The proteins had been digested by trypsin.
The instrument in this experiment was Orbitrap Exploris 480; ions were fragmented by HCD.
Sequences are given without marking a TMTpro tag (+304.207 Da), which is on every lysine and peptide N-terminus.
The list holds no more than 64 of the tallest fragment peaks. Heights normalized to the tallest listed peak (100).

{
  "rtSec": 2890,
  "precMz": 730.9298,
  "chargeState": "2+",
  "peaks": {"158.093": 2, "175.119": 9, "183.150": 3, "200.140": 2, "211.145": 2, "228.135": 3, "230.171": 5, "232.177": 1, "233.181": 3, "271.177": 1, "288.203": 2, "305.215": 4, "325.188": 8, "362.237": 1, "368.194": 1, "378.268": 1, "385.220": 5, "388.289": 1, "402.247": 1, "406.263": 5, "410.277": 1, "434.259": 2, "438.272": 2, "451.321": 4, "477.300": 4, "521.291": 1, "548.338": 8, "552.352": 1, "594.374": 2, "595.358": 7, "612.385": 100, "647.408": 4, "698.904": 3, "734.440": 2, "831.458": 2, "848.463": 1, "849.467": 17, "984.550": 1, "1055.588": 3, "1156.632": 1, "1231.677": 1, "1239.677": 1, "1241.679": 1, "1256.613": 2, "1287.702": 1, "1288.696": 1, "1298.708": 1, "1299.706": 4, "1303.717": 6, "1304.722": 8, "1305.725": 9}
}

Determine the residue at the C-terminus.
It is arginine (R).

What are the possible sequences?
- TAAVSDPINLR	very strong, 99%

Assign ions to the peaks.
[(175.119, "y1 +R"), (288.203, "y2 +L"), (402.247, "y3 +N"), (612.385, "y5 +PI"), (984.550, "y9"), (1055.588, "y10 +A"), (406.263, "b1 +T"), (477.300, "b2 +A"), (548.338, "b3 +A"), (647.408, "b4 +V"), (734.440, "b5 +S"), (849.467, "b6 +D"), (158.093, "y1-NH3"), (271.177, "y2-NH3"), (385.220, "y3-NH3"), (595.358, "y5-NH3"), (831.458, "b6-H2O"), (378.268, "a1"), (183.150, "int. PI-CO"), (200.140, "int. IN-CO"), (211.145, "int. PI"), (228.135, "int. IN"), (325.188, "int. PIN"), (438.272, "int. PINL"), (305.215, "intact tag")]